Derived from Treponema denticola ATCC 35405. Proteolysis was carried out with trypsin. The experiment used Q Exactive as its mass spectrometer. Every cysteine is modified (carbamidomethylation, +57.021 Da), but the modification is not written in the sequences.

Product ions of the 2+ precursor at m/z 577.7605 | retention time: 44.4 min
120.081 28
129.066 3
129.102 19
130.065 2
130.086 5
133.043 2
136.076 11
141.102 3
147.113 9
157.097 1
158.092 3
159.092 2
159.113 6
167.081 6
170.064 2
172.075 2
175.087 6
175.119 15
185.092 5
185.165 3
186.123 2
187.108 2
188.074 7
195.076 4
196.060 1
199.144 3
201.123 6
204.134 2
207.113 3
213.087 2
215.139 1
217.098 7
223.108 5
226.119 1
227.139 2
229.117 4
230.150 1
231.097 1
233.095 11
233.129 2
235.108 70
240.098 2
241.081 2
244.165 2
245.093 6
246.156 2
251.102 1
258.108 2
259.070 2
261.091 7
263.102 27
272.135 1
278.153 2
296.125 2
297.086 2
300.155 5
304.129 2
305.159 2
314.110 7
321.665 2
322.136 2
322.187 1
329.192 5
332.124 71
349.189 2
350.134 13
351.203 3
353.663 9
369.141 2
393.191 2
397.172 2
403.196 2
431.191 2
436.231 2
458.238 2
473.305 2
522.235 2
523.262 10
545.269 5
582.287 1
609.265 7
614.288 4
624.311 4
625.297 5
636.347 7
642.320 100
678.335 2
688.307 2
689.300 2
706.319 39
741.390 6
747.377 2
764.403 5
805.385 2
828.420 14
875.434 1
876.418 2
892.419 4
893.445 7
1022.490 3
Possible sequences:
- DFSVPSEM(+15.99)AR	confident
Chemical formula: C48H75N13O18S
Mass error: -0.8 ppm
Explained intensity: 65%
Backbone bonds with an ion: 8 of 9
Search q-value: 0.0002
Protein match: Lipoprotein (TDE_0731, Q73PR5)
Observed mass: 1153.506 Da
Residues the ladder does not order: D1-F2
Fragment matches:
y6-CH4SO	642.32
b3-H2O	332.12
a2	235.11
y6	706.32
Imm-F	120.08
b2	263.10
y1	175.12
y8-CH4SO	828.42
b3	350.13
y6^2	353.66
y5	609.27
internal PS-H2O	167.08
b2-H2O	245.09
internal SV-CO	159.11
y7-CH4SO	741.39
y5-CH4SO	545.27
y3-CH4SO	329.19
internal PS	185.09
y8	892.42
y1-NH3	158.09
y6-CH4SO^2	321.67
y2	246.16
a3	322.14
internal SV	187.11
y4-CH4SO	458.24
y7	805.39
y4	522.24
y7^2	403.20
b4-H2O	431.19
y3	393.19
y6-H2O	688.31
internal PS-CO	157.10